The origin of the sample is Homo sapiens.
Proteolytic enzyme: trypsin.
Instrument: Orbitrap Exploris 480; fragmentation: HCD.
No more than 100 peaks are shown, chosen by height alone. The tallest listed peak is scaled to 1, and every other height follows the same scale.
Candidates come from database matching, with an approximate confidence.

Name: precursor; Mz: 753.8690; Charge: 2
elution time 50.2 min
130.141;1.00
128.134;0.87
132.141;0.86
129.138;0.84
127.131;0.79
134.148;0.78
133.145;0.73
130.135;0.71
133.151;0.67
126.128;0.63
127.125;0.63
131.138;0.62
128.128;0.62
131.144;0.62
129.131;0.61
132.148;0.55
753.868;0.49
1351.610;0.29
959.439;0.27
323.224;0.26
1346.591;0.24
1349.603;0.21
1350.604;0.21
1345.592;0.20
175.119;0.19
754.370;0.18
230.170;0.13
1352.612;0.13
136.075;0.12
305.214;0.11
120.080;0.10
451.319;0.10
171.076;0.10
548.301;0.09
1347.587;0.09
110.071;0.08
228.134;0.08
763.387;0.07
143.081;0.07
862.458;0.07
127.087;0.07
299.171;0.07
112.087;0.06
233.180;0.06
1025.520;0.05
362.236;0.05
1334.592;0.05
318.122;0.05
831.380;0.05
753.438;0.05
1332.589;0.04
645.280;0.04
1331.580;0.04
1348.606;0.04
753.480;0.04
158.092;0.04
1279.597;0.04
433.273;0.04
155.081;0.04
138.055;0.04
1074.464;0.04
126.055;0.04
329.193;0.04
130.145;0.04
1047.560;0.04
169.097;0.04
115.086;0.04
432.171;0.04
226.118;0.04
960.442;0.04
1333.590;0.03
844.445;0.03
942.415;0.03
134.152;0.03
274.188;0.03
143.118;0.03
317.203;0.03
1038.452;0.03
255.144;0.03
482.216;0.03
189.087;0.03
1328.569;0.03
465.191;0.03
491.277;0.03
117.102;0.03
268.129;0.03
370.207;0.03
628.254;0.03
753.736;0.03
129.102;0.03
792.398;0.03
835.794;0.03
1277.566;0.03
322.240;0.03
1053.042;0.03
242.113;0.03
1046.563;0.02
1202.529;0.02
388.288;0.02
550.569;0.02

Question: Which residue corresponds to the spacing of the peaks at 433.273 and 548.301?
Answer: The gap amounts to 115.028; the matching residue is aspartate (D) at residue mass 115.027.

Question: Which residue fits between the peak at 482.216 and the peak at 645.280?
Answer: Subtraction gives 163.064, which matches the residue mass of tyrosine (Y) (163.063).

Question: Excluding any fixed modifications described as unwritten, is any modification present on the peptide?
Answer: Yes: a TMTpro tag on the N-terminus and carbamidomethylation on C8.

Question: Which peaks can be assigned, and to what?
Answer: 175.12 y1 +R, 482.22 y3 +FC(cam), 645.28 y4 +Y, 831.38 y6 +SV, 959.44 y7 +Q, 1074.46 y8 +D, 433.27 b1 +(tmtpro)-Q, 548.30 b2 +D, 763.39 b4 +QS, 862.46 b5 +V, 1025.52 b6 +Y, 158.09 y1-17, 318.12 y2-17, 465.19 y3-17, 628.25 y4-17, 942.42 y7-17, 844.45 b5-18, 753.87 precursor^2, 112.09 immonium R-17, 120.08 immonium F, 136.08 immonium Y, 305.21 tag ion, 126.13 reporter, 127.13 reporter, 127.13 reporter, 128.13 reporter, 128.13 reporter, 129.13 reporter, 129.14 reporter, 130.14 reporter, 130.14 reporter, 130.15 reporter, 131.14 reporter, 131.14 reporter, 132.14 reporter, 132.15 reporter, 133.15 reporter, 133.15 reporter, 134.15 reporter, 134.15 reporter, 754.37 precursor^2 isotope, 960.44 y7 isotope

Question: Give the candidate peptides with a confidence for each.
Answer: (tmtpro)-QDQSVYFC(cam)R - very strong, 99%